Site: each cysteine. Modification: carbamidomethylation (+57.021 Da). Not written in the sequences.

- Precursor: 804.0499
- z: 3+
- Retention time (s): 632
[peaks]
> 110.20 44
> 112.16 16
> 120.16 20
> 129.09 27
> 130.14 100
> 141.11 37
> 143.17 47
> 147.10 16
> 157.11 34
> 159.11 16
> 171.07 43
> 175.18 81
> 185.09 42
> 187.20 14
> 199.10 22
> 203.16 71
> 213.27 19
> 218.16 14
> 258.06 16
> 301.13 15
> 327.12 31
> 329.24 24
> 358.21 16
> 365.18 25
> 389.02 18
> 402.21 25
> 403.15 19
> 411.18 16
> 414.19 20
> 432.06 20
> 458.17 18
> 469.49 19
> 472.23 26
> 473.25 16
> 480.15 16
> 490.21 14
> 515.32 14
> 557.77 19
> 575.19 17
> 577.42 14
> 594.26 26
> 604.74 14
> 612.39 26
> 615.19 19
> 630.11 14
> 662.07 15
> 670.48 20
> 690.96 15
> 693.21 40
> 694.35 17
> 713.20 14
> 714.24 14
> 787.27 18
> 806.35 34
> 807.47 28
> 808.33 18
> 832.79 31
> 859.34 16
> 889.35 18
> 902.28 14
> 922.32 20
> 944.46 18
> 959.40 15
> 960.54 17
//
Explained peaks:
mz,ion
147.10,y1
218.16,y2
365.18,y3
480.15,y4
594.26,y5
693.21,y6
806.35,y7
832.79,y14++
203.16,b2
490.21,b5
859.34,b16++
129.09,y1-H2O
185.09,b2-H2O
175.18,a2
472.23,b5-H2O or y8++
110.20,imm H
120.16,imm F
694.35,y6 iso1
Ranked matches:
1. TTDGDSGIYGHVTYHIVNDFAK [near certain]
Modified residues: none | Elemental formula: C107H156N28O36 | Intensity explained: 36% | Backbone bonds with an ion: 10 of 21 | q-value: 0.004 | Precursor neutral mass: 2409.128 Da | Order not shown by the fragments: D3-D5, S6-I8, Y9-H15

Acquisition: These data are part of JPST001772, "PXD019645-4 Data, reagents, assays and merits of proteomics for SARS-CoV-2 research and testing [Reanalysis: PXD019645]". Proteolytic enzyme: trypsin. Spectra from Orbitrap Fusion Lumos. MS2 resolution: low (0.5 m/z tolerance).